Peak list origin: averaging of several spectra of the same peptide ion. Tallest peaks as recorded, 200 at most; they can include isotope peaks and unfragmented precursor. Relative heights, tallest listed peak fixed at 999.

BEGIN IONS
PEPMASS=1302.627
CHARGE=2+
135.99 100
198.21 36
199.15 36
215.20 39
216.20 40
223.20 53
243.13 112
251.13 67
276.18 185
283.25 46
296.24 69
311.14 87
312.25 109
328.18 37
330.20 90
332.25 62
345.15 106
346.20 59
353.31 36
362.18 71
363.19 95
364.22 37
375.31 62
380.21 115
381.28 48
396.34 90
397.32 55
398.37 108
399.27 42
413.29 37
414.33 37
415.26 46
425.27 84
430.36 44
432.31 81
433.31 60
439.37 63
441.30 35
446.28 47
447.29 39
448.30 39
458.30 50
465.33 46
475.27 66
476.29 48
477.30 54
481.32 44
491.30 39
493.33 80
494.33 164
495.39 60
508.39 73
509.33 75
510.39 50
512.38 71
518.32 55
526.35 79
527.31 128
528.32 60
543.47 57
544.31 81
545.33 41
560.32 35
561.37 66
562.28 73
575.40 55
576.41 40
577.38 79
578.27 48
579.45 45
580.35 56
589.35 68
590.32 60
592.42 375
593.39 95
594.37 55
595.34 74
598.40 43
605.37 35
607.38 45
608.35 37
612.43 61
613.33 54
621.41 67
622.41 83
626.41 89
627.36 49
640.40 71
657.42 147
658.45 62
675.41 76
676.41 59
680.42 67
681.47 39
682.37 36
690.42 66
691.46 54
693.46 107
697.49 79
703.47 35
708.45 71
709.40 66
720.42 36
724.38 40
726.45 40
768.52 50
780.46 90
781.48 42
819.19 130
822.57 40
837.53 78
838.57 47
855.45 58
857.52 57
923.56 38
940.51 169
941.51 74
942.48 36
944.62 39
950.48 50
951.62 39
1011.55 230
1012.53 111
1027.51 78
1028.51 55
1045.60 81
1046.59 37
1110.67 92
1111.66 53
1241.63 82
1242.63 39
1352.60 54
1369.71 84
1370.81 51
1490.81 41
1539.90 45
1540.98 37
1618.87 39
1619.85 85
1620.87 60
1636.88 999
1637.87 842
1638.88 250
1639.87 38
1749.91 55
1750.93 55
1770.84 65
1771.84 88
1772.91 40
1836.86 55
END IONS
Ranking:
1. LESYFQSIPGLQMVAC[+57.0215]STPYNAK 0.99
Elemental formula: C116H178N28O36S2; Calculated mass: 2603.2400 Da; Matched intensity: 45%; Bonds covered: 18 of 22; Residues whose order the peaks leave open: L1-E2, G10-L11, N21-K23
Annotation: 332.25 -> y3+, 495.39 -> y4+, 592.42 -> y5+, 693.46 -> y6+, 780.46 -> y7+, 940.51 -> y8+, 1011.55 -> y9+, 1110.67 -> y10+, 1241.63 -> y11+, 1369.71 -> y12+, 1539.90 -> y14+, 1636.88 -> y15+, 819.19 -> y15++, 1749.91 -> y16+, 243.13 -> b2+, 330.20 -> b3+, 493.33 -> b4+, 640.40 -> b5+, 768.52 -> b6+, 855.45 -> b7+, 477.30 -> y4-H2O+, 575.40 -> y5-NH3+, 675.41 -> y6-H2O+, 923.56 -> y8-NH3+, 1618.87 -> y15-H2O+, 1619.85 -> y15-NH3+, 312.25 -> b3-H2O+, 475.27 -> b4-H2O+, 622.41 -> b5-H2O+, 837.53 -> b7-H2O+, 950.48 -> b8-H2O+, 215.20 -> a2+, 465.33 -> a4+, 612.43 -> a5+, 593.39 -> y5+ M+1, 781.48 -> y7+ M+1, 941.51 -> y8+ M+1, 1012.53 -> y9+ M+1, 1111.66 -> y10+ M+1, 1242.63 -> y11+ M+1, 1370.81 -> y12+ M+1, 1540.98 -> y14+ M+1, 1620.87 -> y15-NH3+ M+1, 1637.87 -> y15+ M+1, 1750.93 -> y16+ M+1

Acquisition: The sample was taken from Zea mays. Which fragmentation method? HCD. Fragments were measured at unit resolution, so match them within 0.5 m/z.